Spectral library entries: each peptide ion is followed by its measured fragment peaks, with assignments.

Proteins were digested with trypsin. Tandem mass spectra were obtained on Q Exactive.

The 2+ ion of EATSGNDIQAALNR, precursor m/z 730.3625
672.376;100 y(6)
1071.549;73 y(10)
785.462;73 y(7)
544.320;53 y(5)
173.092;35 a(2)
201.087;29 b(2)
1158.574;27 y(11)
473.285;21 y(4)
175.119;20 y(1)
1118.449;16
155.082;16
900.491;15 y(8)
183.077;15 b(2)-H2O
825.218;14
1261.630;14
287.102;14
655.360;13 y(6)-NH3
402.247;13 y(3)
284.124;12 b(3)-H2O
353.150;11
272.137;10 y(2)-NH3
374.132;10 internal SGND
576.752;10
391.399;9
586.731;9
334.100;9
189.086;8 internal TS
203.349;8
171.078;7 internal TS-H2O
133.782;7
149.465;6
110.771;6
Conf.: near certain

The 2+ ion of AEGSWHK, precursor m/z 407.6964
110.072;100 Imm-H
173.092;77 a(2)
102.053;63
309.156;45
284.172;36 y(2)
614.303;30 y(5)
266.161;30 y(2)-H2O
129.102;23 y(1)-H2O
201.087;21 b(2)
156.077;21
159.091;18 Imm-W
149.023;17
147.112;14 y(1)
445.456;13
468.200;9 internal GSWH
440.203;8
324.145;8 internal WH
130.086;7 y(1)-NH3
470.249;7 y(3)
809.800;5
363.172;5 y(6)-H2O++
450.185;5
248.149;5
569.259;4
557.286;4 y(4)
140.971;3
117.066;3
307.623;3
138.067;3
184.059;3
150.066;3
204.754;3
150.337;3
131.488;3
158.934;2
Conf.: near certain

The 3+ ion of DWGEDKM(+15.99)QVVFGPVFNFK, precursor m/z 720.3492
120.081;100 Imm-F
274.119;88 a(2)
955.501;46 y(8)
129.102;43 y(1)-H2O
361.183;41
555.294;40 y(4)
302.114;39 b(2)
169.134;37 internal PV-CO
808.430;36 y(7)
101.070;32 Imm-Q
132.081;31
175.119;30
317.175;29
777.401;29
143.045;26
227.176;26
751.414;26 y(6)
785.483;24
284.103;23 b(2)-H2O
884.548;23
408.225;22 y(3)
197.128;22 internal PV
373.166;20
1006.407;20 b(8)
660.335;19
199.180;18
191.118;18
147.113;18 y(1)
594.254;18 b(10)-NH3++
259.122;18
254.150;17 internal GPV
776.376;16
187.108;15
663.325;13
294.183;12 y(2)
262.118;12 internal FN
1054.578;10 y(9)
997.636;9
775.362;9
155.081;9 internal GP
136.076;9
891.493;8
458.242;8 internal PVFN
1220.656;8
443.805;8
330.166;8
200.103;8
538.268;8 y(4)-NH3
1005.425;8
104.053;8 Imm-M
904.404;7
313.112;7
1834.508;7
102.055;7 Imm-E
219.113;7
391.199;7 y(3)-NH3
890.502;7
331.127;7
215.139;6
1769.874;6
705.285;6
654.362;6 y(5)
256.109;6
1136.482;6
Conf.: near certain